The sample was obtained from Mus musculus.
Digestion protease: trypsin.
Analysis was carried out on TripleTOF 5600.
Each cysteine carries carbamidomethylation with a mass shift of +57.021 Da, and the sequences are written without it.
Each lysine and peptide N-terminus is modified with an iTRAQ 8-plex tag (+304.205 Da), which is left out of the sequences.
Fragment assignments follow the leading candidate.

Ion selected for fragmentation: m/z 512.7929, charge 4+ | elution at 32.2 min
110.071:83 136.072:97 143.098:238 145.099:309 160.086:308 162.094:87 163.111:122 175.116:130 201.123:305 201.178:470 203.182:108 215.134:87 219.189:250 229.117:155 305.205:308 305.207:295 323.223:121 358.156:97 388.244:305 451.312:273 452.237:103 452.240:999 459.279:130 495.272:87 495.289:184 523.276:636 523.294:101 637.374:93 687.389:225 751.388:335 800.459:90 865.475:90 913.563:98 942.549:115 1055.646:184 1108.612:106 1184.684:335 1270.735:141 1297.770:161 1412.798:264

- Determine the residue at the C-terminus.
  Lysine (K)

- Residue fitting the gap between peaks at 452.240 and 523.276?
  The gap comes to 71.036. The residue that fits is alanine (A), residue mass 71.037.

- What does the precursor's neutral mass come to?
  The expression (m/z − 1.00728) × 4 evaluates to 2047.142 Da.

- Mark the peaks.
  451.312  y1+ +K
942.549  y5+
1055.646  y6+ +I
1184.684  y7+ +E
1297.770  y8+ +I
1412.798  y9+ +D
452.240  b1+ +M[Oxidation]
523.276  b2+ +A
751.388  b4+ +LD
459.279  b2-CH4SO+
687.389  b4-CH4SO+
495.289  a2+
201.123  int(LD-CO)
229.117  int(LD)
358.156  int(DIE)
136.072  imm. Y
305.207  whole tag

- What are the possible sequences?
  M[Oxidation]ALDIEIATYRK
Conf.: 99%

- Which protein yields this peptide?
  Vimentin (Vim, P20152), residues 391 to 402; the same sequence is also encoded elsewhere (other genes: 1).